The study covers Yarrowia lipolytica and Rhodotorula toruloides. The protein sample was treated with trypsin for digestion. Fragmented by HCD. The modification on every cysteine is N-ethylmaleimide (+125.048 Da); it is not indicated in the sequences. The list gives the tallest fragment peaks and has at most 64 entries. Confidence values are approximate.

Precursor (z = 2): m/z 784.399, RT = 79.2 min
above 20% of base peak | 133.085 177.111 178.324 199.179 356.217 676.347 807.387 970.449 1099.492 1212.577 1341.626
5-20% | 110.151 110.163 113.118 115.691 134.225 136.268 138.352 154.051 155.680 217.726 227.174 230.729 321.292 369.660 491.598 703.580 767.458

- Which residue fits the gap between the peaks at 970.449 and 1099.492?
  The spacing of 129.043 matches glutamate (E), whose residue mass is 129.043.

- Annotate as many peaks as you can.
  y6 676.347
y7 +M 807.387
y8 +Y 970.449
y9 +E 1099.492
y10 +L 1212.577
y11 +E 1341.626
b2 +LI 227.174
b3 +E 356.217
a2 199.179

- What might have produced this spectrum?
  LIELEYMSVDDLK, 0.99

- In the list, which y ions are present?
  y6, y7, y8, y9, y10 and y11.

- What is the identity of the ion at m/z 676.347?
  At m/z 676.347 the ion is y6, which denotes the last 6 residues (SVDDLK), charge 1+.

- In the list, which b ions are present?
  b2 and b3.